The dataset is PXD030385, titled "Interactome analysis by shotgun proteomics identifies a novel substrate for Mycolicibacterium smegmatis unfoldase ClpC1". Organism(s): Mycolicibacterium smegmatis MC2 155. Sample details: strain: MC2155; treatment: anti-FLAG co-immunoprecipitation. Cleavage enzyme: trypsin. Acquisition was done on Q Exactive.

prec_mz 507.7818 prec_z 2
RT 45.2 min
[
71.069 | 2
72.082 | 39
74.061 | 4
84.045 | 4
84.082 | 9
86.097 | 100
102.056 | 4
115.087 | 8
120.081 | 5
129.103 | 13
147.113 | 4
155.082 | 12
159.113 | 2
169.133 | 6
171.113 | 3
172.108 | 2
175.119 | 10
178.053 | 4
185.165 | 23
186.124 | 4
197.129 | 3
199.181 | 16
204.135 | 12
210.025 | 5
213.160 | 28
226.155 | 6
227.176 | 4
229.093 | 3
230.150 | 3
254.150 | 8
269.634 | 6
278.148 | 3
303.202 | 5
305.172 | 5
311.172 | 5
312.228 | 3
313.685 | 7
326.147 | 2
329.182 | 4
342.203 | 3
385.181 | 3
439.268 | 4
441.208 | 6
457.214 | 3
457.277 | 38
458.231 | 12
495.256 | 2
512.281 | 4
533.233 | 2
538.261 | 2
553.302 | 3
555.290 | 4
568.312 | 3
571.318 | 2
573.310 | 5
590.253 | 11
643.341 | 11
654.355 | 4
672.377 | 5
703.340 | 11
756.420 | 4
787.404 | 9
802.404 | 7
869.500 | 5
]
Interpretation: VLVLGGGEDR
Assignment confidence: confident, 98%
PTMs: none; Mass error: -1.5 ppm; Bonds covered: 5 of 9; Neutral mass: 1013.549 Da
Peak assignments: 175.12 -> y1 +R; 533.23 -> y5; 590.25 -> y6 +G; 703.34 -> y7 +L; 802.40 -> y8 +V; 213.16 -> b2 +VL; 312.23 -> b3 +V; 185.17 -> a2; 171.11 -> internal LG; 72.08 -> immonium V; 84.05 -> immonium E-18; 86.10 -> immonium L/I; 102.06 -> immonium E
Likely interfering peptide: TKNNPVLIGEPGVGK, 3+, precursor 508.29. Ions: 147.11 -> y1; 204.14 -> y2; 230.15 -> b2; 303.20 -> y3; 457.28 -> y5; 555.29 -> b5; 643.34 -> y7; 654.36 -> b6